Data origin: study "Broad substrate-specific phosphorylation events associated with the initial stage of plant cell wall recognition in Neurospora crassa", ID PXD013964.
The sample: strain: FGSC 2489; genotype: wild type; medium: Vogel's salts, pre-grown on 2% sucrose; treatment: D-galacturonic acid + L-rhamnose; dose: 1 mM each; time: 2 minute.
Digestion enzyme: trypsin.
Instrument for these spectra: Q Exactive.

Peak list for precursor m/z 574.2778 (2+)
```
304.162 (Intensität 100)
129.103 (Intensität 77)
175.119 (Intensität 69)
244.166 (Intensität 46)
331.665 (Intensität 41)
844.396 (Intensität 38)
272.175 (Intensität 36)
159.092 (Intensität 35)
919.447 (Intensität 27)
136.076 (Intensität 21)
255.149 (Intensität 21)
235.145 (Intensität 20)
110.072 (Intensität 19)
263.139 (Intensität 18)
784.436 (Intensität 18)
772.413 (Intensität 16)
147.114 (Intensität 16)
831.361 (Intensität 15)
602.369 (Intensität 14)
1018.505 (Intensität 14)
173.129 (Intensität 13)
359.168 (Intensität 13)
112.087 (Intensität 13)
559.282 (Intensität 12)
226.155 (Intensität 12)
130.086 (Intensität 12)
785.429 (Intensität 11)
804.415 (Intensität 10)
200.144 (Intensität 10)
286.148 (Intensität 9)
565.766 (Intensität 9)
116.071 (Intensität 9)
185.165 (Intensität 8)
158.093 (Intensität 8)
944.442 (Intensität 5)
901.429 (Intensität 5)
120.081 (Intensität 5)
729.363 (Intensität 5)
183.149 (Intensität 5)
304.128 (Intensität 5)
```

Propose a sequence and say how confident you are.
WLADSRDER
Posterior probability: 0.95

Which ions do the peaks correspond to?
304.16 → y(2)+
175.12 → y(1)+
331.67 → y(5)++
844.40 → b(7)+
272.18 → a(2)+
159.09 → W immonium
831.36 → y(7)-NH3+
359.17 → internal DSR
112.09 → R-NH3 immonium
286.15 → y(2)-H2O+
565.77 → parent-NH3++
158.09 → y(1)-NH3+
944.44 → y(8)-NH3+
729.36 → b(6)+

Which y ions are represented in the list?
y1, y2 and y5.